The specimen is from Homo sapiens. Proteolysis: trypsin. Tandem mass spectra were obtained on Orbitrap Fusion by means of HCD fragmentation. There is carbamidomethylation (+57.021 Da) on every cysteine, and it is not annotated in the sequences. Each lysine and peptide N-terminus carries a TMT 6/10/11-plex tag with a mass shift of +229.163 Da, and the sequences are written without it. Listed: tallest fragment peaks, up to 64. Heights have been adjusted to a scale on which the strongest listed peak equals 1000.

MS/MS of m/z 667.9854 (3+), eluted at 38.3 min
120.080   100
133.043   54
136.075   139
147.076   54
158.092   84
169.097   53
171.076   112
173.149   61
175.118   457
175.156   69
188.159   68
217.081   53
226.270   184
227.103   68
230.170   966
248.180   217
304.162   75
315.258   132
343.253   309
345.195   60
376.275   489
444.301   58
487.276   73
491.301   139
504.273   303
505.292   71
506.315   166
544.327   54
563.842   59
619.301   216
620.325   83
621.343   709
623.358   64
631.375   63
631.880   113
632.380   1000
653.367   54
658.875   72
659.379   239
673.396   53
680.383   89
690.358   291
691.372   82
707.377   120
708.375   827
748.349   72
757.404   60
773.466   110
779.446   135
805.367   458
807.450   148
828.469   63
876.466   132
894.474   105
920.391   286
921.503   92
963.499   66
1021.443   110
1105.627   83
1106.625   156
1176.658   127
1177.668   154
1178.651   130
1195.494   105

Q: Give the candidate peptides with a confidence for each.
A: LYDSVSSTDGEDSLER (confidence 99%)

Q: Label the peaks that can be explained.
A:
175.118: y1
304.162: y2
504.273: y4
619.301: y5
748.349: y6
805.367: y7
920.391: y8
1021.443: y9
1195.494: y11
343.253: b1
506.315: b2
621.343: b3
708.375: b4
807.450: b5
894.474: b6
158.092: y1-NH3
690.358: b4-H2O
876.466: b6-H2O
963.499: b7-H2O
315.258: a1
680.383: a4
779.446: a5
217.081: int(TD)
136.075: immonium Y
230.170: tag ion